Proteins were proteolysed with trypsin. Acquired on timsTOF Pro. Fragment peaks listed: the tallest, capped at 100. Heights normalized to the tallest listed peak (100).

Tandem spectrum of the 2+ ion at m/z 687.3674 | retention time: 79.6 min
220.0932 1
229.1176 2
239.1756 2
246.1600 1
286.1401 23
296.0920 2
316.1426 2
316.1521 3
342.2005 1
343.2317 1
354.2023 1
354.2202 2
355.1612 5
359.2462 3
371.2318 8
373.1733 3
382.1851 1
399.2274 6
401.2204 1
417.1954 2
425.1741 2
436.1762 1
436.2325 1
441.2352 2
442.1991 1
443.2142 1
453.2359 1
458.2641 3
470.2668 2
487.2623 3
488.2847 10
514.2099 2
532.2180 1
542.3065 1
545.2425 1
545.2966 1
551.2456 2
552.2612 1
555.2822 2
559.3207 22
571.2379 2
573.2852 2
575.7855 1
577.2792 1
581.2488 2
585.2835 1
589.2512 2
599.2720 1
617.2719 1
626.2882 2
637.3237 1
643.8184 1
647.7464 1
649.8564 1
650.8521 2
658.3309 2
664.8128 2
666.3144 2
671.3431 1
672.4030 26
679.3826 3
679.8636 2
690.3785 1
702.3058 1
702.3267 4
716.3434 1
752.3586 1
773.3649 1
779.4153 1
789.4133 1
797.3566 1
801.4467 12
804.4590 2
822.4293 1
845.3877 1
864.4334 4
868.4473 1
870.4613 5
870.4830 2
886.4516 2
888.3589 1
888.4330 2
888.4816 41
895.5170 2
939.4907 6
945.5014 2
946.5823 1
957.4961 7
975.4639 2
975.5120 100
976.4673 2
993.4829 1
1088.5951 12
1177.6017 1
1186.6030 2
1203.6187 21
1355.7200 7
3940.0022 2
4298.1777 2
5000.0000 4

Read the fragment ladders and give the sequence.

The neutral mass is 1372.720 Da for the 2+ precursor at m/z 687.3674.

From the C-terminus, the y series, with water plus one proton (19.018) as its origin:
y2 246.1600: +227.1422 = a gap, perhaps A + R, or L/I + N, or Q + V
y3 359.2462: +113.0862 = L/I
y4 488.2847: +129.0385 = E
y5 559.3207: +71.0360 = A
y6 672.4030: +113.0823 = L/I
y7 801.4467: +129.0437 = E
y8 888.4816: +87.0349 = S
y9 975.5120: +87.0304 = S
y10 1088.5951: +113.0831 = L/I
y11 1203.6187: +115.0236 = D
From the last y ion to the whole peptide (MH+): 170.11 = a gap, perhaps A + V, or G + L/I

The b ions, taken from the N-terminus, build up from a proton (1.007):
b(n) 286.1401: +285.1328 = a gap, perhaps E + R, or V + W
b(n) 399.2274: +113.0873 = L/I
b(n) 573.2852: +174.0578 = tentatively S + S
b(n) 702.3267: +129.0415 = E
b(n) 886.4516: +184.1249 = a gap, perhaps A + L/I

Putting the steps together: [gap 170.11]DLSSELAEL[gap 227.1422]. This is not a full sequence. L is written for L/I.

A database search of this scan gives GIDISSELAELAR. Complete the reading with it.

The gap of 170.11 is GI, calculated 170.106.
The gap of 227.1422 is AR, calculated 227.138.
Total: 1372.720 Da calculated, 1372.720 Da from the precursor.

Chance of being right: 99%
Peak assignments:
| m/z | ion |
|---|---|
| 246.1600 | y2 |
| 359.2462 | y3 |
| 488.2847 | y4 |
| 559.3207 | y5 |
| 672.4030 | y6 |
| 801.4467 | y7 |
| 401.2204 | y7++ |
| 888.4816 | y8 |
| 975.5120 | y9 |
| 1088.5951 | y10 |
| 1203.6187 | y11 |
| 286.1401 | b3 |
| 399.2274 | b4 |
| 573.2852 | b6 |
| 702.3267 | b7 |
| 886.4516 | b9 |
| 470.2668 | y4-H2O |
| 870.4613 | y8-H2O |
| 436.2325 | y8-NH3++ |
| 957.4961 | y9-H2O |
| 1186.6030 | y11-NH3 |
| 649.8564 | y12-H2O++ |
| 555.2822 | b6-H2O |
| 868.4473 | b9-H2O |
| 371.2318 | a4 |
| 545.2966 | a6 |
| 229.1176 | internal-ID |
| 316.1521 | internal-DIS |
| 342.2005 | internal-IDI |
| 417.1954 | internal-ISSE |
| 443.2142 | internal-ELAE |